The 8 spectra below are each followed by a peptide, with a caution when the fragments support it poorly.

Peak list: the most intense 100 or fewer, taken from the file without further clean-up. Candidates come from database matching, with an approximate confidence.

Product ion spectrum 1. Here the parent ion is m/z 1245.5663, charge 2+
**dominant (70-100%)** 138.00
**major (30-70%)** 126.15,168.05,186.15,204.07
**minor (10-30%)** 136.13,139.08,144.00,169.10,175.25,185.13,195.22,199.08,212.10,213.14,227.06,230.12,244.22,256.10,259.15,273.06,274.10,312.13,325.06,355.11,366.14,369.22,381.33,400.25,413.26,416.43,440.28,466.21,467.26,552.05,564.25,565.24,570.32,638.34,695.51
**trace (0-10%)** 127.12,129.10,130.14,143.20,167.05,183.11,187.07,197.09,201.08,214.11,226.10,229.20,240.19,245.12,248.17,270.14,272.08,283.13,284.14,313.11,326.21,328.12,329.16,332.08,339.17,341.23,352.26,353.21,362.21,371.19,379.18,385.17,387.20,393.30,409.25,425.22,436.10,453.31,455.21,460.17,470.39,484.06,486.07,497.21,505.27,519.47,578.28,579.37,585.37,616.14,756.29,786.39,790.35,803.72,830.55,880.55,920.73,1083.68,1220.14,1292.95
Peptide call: unidentified

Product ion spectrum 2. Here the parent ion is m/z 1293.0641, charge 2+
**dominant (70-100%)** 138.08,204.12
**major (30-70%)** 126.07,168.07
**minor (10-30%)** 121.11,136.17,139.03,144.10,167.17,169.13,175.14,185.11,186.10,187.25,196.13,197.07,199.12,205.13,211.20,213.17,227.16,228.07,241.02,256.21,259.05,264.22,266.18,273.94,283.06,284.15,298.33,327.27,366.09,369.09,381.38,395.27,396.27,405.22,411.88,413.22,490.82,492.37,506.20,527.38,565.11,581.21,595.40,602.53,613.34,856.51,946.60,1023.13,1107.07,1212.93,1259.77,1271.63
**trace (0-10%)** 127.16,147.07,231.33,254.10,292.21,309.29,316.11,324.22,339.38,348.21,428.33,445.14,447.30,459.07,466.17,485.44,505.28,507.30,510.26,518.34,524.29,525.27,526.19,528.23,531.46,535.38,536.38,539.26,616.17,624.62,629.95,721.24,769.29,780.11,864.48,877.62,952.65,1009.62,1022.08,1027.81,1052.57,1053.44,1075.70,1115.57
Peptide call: unidentified

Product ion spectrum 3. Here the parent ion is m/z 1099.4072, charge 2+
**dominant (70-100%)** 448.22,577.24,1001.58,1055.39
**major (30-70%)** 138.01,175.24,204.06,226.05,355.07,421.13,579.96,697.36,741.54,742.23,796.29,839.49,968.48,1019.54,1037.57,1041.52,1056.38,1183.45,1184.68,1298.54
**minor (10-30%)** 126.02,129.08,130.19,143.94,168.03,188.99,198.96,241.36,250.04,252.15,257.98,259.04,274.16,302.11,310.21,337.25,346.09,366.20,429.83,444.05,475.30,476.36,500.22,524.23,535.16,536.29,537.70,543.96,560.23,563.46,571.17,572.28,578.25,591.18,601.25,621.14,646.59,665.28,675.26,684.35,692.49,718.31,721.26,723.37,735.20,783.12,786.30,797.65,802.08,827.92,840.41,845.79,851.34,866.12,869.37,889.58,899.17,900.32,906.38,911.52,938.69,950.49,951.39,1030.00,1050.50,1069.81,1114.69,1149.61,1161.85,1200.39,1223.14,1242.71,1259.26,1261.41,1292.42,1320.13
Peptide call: not identified

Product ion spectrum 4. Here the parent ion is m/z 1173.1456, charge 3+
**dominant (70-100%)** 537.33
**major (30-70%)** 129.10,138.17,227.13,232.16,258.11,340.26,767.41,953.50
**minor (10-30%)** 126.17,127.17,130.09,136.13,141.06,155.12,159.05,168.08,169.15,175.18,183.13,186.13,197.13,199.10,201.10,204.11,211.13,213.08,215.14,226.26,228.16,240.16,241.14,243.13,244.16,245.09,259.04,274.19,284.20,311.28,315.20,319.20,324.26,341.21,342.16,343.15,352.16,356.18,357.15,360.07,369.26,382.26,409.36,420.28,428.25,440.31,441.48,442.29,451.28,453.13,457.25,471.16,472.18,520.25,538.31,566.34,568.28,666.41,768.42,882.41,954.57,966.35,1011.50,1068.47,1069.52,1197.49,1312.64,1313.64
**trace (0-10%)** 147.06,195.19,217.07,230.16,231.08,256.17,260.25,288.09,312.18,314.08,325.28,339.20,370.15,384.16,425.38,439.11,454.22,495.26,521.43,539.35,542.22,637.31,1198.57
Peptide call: unidentified

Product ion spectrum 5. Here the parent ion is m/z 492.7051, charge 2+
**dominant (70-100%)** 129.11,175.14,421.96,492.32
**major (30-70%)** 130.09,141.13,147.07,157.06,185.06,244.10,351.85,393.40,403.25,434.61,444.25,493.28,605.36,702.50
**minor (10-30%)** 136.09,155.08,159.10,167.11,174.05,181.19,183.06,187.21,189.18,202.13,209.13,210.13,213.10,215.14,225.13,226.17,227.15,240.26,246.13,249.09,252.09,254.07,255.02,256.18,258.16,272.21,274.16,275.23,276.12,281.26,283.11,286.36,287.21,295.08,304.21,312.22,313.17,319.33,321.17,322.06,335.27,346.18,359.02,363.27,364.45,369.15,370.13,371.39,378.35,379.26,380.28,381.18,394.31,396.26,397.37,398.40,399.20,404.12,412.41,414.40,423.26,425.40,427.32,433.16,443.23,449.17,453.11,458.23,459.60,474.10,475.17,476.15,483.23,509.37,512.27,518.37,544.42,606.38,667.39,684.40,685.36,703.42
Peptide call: TT[Phospho]PSDVER (favoured, 80%); or T[Phospho]TPSDVER (outside chance, 20%)
Positional isomers that this scan does not fully resolve.
Annotation (top candidate):
- 157.06: y1-H2O
- 175.14: y1
- 185.06: b2-H3PO4
- 283.11: b2
- 287.21: y2-NH3
- 304.21: y2
- 351.85: y6++
- 393.40: y7-H3PO4++
- 403.25: y3
- 404.12: y3 isotope
- 449.17: b4-H2O
- 518.37: y4
- 605.36: y5
- 606.38: y5 isotope
- 702.50: y6
- 703.42: y6 isotope

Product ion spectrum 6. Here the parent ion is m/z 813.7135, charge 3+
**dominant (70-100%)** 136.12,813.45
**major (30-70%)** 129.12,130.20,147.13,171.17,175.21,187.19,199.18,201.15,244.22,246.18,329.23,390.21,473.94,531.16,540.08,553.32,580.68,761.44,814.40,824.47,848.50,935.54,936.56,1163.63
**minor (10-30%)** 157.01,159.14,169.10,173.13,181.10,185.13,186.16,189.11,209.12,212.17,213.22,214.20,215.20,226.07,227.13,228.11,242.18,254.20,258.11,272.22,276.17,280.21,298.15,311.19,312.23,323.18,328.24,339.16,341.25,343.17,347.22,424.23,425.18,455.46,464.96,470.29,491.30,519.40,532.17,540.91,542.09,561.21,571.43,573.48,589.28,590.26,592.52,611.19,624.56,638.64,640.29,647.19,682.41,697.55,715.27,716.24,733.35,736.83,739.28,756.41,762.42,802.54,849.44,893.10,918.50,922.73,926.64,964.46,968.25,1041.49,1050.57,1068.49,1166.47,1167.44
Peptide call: no peptide assigned

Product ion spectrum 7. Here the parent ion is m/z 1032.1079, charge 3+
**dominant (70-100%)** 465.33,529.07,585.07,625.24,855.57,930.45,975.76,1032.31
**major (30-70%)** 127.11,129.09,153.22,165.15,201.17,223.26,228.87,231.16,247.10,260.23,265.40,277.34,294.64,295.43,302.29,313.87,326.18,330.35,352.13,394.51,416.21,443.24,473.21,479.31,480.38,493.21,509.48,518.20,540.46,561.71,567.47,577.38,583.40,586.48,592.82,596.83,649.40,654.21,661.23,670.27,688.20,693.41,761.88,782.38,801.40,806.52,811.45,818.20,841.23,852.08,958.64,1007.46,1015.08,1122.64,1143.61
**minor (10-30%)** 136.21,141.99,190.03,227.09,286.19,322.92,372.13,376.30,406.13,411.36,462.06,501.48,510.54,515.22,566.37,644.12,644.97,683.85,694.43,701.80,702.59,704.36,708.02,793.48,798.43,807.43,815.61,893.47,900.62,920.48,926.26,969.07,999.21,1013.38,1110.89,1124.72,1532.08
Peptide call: not identified

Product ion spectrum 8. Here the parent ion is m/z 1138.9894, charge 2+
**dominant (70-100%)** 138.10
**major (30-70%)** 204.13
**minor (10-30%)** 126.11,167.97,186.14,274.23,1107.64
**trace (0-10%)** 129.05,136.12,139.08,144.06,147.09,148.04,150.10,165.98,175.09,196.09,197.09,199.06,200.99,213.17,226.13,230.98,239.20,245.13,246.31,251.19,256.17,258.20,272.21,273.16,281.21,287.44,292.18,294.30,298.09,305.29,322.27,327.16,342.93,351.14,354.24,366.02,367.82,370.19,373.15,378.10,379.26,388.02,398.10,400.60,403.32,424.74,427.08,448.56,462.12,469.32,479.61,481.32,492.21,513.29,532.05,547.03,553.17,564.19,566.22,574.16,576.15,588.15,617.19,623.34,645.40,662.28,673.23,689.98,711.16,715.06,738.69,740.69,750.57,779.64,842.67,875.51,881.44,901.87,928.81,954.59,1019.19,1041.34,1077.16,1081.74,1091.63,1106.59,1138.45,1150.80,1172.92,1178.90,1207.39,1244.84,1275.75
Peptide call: no peptide assigned

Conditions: Taxonomy: Mus musculus. Run on Orbitrap Fusion Lumos. MS2 resolution: low (0.5 m/z tolerance).